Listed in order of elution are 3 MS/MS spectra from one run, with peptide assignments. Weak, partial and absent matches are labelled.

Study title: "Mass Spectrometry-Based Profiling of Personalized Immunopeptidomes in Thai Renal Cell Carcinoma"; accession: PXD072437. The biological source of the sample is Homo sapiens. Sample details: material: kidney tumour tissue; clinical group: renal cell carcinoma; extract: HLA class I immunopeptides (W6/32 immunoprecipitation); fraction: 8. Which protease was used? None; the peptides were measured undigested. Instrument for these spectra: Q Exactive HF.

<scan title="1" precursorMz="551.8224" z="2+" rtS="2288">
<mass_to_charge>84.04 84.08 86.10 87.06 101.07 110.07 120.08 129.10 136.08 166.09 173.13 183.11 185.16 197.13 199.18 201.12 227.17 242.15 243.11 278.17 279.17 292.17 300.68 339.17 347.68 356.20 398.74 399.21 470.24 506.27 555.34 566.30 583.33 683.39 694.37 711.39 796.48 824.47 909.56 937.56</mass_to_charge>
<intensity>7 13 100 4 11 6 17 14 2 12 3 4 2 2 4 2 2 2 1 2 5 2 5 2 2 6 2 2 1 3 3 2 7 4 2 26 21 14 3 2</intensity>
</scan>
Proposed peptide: NQRALQLLF (0.98)
Theoretical neutral mass: 1101.6295 Da
Mass error: +0.7 ppm
Species: Homo sapiens
Fragment annotation:
- 84.04: Imm-Q-NH3
- 86.10: Imm-L/I
- 87.06: a(1)
- 101.07: Imm-Q
- 120.08: Imm-F
- 166.09: y(1)
- 199.18: internal LL-CO
- 227.17: internal LL
- 242.15: internal LQ
- 243.11: b(2)
- 279.17: y(2)
- 292.17: b(5)^2+
- 347.68: b(6)-NH3^2+
- 356.20: b(6)^2+
- 399.21: b(3)
- 470.24: b(4)
- 555.34: a(5)
- 566.30: b(5)-NH3
- 583.33: b(5)
- 683.39: a(6)
- 694.37: b(6)-NH3
- 711.39: b(6)
- 796.48: a(7)
- 824.47: b(7)
- 909.56: a(8)
- 937.56: b(8)

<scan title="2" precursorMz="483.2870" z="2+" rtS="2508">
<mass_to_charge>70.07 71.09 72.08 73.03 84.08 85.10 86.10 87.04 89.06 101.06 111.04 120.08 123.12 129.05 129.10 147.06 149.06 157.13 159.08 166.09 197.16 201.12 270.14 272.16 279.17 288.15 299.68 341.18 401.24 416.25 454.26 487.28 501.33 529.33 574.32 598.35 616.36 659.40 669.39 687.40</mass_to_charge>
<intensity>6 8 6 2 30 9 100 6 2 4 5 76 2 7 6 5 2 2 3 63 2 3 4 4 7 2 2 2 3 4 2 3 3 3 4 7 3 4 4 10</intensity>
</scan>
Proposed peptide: KSSLISALF (0.95)
Theoretical neutral mass: 964.5593 Da
Mass error: +0.1 ppm
Species: Homo sapiens
Fragment annotation:
- 84.08: Imm-K-NH3
- 86.10: Imm-L/I
- 120.08: Imm-F
- 159.08: internal SA
- 166.09: y(1)
- 201.12: internal SL
- 270.14: internal SSL-H2O
- 272.16: internal ISA
- 279.17: y(2)
- 288.15: internal SSL
- 299.68: b(6)-H2O^2+
- 401.24: internal SSLI
- 416.25: b(4)
- 501.33: a(5)
- 529.33: b(5)
- 598.35: b(6)-H2O
- 616.36: b(6)
- 659.40: a(7)
- 669.39: b(7)-H2O
- 687.40: b(7)

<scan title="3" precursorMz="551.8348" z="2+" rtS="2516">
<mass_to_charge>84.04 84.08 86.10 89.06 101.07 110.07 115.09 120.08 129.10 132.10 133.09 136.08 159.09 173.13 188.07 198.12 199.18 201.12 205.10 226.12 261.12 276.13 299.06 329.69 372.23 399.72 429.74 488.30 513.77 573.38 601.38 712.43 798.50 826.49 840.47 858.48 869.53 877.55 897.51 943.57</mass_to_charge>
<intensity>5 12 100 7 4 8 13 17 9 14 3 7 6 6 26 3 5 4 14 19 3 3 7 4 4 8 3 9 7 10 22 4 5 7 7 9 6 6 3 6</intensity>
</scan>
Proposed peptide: PQYRLISIL (0.75)
Fragment annotation:
- 84.04: Imm-Q-NH3
- 86.10: Imm-L/I
- 101.07: Imm-Q
- 132.10: y(1)
- 136.08: Imm-Y
- 173.13: internal IS-CO
- 198.12: a(2)
- 201.12: internal IS
- 226.12: b(2)
- 329.69: b(5)^2+
- 429.74: b(7)^2+
- 840.47: b(7)-H2O
- 858.48: b(7)
- 877.55: y(7)